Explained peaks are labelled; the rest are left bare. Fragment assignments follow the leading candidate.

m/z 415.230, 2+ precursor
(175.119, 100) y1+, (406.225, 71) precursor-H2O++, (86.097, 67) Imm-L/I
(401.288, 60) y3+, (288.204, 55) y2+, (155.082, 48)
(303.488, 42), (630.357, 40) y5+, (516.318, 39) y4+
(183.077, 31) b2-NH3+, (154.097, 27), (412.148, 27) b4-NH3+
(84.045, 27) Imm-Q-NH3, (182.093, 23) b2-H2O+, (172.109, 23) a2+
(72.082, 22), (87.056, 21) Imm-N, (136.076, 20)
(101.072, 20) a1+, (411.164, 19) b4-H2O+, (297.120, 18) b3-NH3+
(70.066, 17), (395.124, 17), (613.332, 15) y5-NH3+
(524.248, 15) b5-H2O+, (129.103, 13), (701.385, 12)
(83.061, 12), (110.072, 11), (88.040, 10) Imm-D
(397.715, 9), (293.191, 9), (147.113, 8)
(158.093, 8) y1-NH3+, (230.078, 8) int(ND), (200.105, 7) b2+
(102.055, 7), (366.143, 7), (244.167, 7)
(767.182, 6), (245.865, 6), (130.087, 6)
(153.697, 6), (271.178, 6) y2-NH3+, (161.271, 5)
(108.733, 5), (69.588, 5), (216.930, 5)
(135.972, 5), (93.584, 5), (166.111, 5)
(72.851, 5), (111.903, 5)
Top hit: QANDLIR
Reliability: secure, 99%
Also possible: -
Modified residues: none; Intensity explained: 66%; Protein: LD13611p (anon-EST:Posey113, Q9W4R9); Taxon: Drosophila melanogaster; Observed mass: 828.445 Da; Residues whose order the peaks leave open: Q1-A2

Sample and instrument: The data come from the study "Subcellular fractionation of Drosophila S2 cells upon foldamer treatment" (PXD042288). This sample is of Drosophila melanogaster origin. Conditions of this sample: material: cultured cells; medium: Schneider's Drosophila medium; time: 48 h. Proteins were cut into peptides with trypsin. The peptide ions were fragmented by HCD; the mass spectrometer was Q Exactive HF.